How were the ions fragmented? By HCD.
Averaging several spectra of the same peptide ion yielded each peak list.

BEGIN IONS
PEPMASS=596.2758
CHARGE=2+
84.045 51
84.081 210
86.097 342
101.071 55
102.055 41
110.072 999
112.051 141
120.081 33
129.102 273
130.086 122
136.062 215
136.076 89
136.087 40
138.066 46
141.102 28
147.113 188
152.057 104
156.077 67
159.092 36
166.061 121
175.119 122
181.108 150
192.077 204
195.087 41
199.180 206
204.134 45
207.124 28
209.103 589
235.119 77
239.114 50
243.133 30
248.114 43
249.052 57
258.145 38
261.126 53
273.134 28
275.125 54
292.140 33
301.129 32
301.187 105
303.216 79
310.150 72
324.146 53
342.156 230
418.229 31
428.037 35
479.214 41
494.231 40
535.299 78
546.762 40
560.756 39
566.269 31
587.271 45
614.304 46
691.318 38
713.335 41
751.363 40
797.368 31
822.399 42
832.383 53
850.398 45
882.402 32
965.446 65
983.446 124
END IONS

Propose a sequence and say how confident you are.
{"AHTQQFHHW": "99%"}

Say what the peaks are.
84.045 [immonium Q-NH3]; 101.071 [immonium Q]; 110.072 [immonium H]; 120.081 [immonium F]; 159.092 [immonium W]; 181.108 [a2]; 209.103 [b2]; 239.114 [internal HT]; 275.125 [b5-NH3++]; 292.140 [b3-H2O]; 310.150 [b3]; 324.146 [y2-H2O]; 342.156 [y2]; 479.214 [y3]; 494.231 [b8++]; 560.756 [y8++]; 566.269 [b5]; 587.271 [prec-H2O++]; 713.335 [b6]; 822.399 [a7]; 832.383 [b7-H2O]; 850.398 [b7]; 882.402 [y6]; 965.446 [y7-H2O]; 983.446 [y7]

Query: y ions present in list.
y2, y3, y6, y7 and y8.

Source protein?
Ribosomal RNA small subunit methyltransferase C (rsmC, P39406), residues 44 to 52.

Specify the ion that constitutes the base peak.
It is immonium H at m/z 110.072: the immonium ion of histidine.